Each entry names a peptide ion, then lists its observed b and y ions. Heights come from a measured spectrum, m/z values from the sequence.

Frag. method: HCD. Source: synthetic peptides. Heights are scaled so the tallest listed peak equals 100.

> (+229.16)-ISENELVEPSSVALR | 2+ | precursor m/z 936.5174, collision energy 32
175.12 : 47 = y1; 288.20 : 4 = y2; 343.25 : 65 = b1; 359.24 : 8 = y3; 430.29 : 23 = b2
458.31 : 3 = y4; 545.34 : 5 = y5; 559.33 : 27 = b3; 632.37 : 2 = y6; 673.37 : 15 = b4
729.43 : 100 = y7; 802.41 : 43 = b5; 858.47 : 27 = y8; 915.50 : 43 = b6; 957.54 : 20 = y9
1014.57 : 38 = b7; 1070.62 : 22 = y10; 1143.61 : 58 = b8; 1199.66 : 8 = y11; 1313.71 : 15 = y12
1327.69 : 2 = b10; 1414.73 : 2 = b11; 1442.75 : 7 = y13; 1513.79 : 3 = b12; 1529.78 : 38 = y14
1584.83 : 4 = b13; 1697.92 : 6 = b14

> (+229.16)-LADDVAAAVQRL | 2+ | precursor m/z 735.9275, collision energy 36
288.20 : 12 = y2; 343.25 : 88 = b1; 414.29 : 31 = b2; 416.26 : 6 = y3; 529.32 : 69 = b3
586.37 : 6 = y5; 644.35 : 100 = b4; 657.40 : 12 = y6; 670.38 : 25 = b11 2+; 728.44 : 19 = y7
743.41 : 31 = b5; 814.45 : 31 = b6; 827.51 : 56 = y8; 885.49 : 31 = b7; 942.54 : 38 = y9
956.53 : 38 = b8; 1055.59 : 12 = b9; 1057.56 : 12 = y10; 1128.60 : 31 = y11

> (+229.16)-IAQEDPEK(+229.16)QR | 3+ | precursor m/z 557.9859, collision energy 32
175.12 : 2 = y1; 330.72 : 3 = y3 2+; 343.25 : 2 = b1; 414.29 : 1 = b2; 443.77 : 100 = y5 2+
501.28 : 2 = y6 2+; 542.35 : 1 = b3; 665.35 : 2 = y9 2+; 671.39 : 2 = b4; 749.42 : 1 = b9 2+
786.42 : 42 = b5

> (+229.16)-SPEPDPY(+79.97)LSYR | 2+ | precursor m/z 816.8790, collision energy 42
175.12 : 52 = y1; 317.20 : 75 = b1; 338.18 : 18 = y2; 414.26 : 3 = b2; 425.21 : 16 = y3
439.69 : 6 = y6 2+; 538.30 : 9 = y4; 543.30 : 34 = b3; 640.35 : 2 = b4; 755.38 : 51 = b5
878.38 : 100 = y6; 1090.46 : 6 = y8; 1095.46 : 2 = b7; 1316.56 : 2 = y10

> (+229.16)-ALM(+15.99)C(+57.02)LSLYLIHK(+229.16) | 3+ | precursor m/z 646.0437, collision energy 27
257.17 : 38 = y2 2+; 313.71 : 25 = y3 2+; 370.26 : 12 = y4 2+; 376.28 : 38 = y1; 451.79 : 12 = y5 2+
513.33 : 100 = y2; 626.42 : 38 = y3; 739.50 : 12 = y4; 1034.56 : 12 = b7

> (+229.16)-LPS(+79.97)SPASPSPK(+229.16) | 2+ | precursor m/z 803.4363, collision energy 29
343.25 : 100 = b1; 372.73 : 2 = y5 2+; 376.28 : 6 = y1; 440.31 : 3 = b2; 456.77 : 3 = y7 2+
473.33 : 37 = y2; 560.36 : 3 = y3; 607.31 : 1 = b3; 632.31 : 4 = y10 2+; 657.41 : 36 = y4
694.34 : 2 = b4; 744.45 : 11 = y5; 815.48 : 4 = y6; 912.54 : 21 = y7; 999.57 : 11 = y8
1263.62 : 4 = y10

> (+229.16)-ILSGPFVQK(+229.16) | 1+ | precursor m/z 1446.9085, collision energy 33
343.25 : 50 = b1; 376.28 : 72 = y1; 456.34 : 57 = b2; 504.33 : 78 = y2; 543.37 : 51 = b3
600.39 : 47 = b4; 603.40 : 39 = y3; 697.44 : 6 = b5; 750.47 : 3 = y4; 844.51 : 76 = b6
847.52 : 77 = y5; 904.55 : 84 = y6; 943.58 : 100 = b7; 991.58 : 68 = y7; 1071.64 : 59 = b8
1104.66 : 77 = y8

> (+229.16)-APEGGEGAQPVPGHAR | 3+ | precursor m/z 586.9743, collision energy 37
175.12 : 5 = y1; 192.11 : 1 = y3 2+; 246.16 : 2 = y2; 269.15 : 16 = y5 2+; 301.21 : 13 = b1
367.21 : 1 = y7 2+; 383.21 : 2 = y3; 440.24 : 5 = y4; 527.30 : 16 = b3; 537.29 : 69 = y5
584.32 : 12 = b4; 636.36 : 7 = y6; 641.35 : 23 = b5; 733.41 : 100 = y7; 770.39 : 17 = b6
827.41 : 38 = b7; 861.47 : 6 = y8; 898.45 : 26 = b8; 989.53 : 1 = y10; 1026.51 : 17 = b9

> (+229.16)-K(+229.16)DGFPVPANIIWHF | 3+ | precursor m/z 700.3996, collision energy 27
303.15 : 65 = y2; 351.73 : 23 = b2 2+; 380.24 : 3 = b3 2+; 453.78 : 26 = b4 2+; 489.22 : 28 = y3
499.27 : 6 = y8 2+; 502.30 : 6 = b5 2+; 551.84 : 45 = b6 2+; 587.43 : 2 = b1; 600.36 : 6 = b7 2+
602.31 : 4 = y4; 635.88 : 9 = b8 2+; 692.90 : 60 = b9 2+; 702.46 : 4 = b2; 749.45 : 77 = b10 2+
805.99 : 100 = b11 2+; 899.03 : 35 = b12 2+; 906.54 : 6 = b4; 997.53 : 14 = y8; 1102.67 : 8 = b6
1193.65 : 4 = y10; 1397.74 : 2 = y12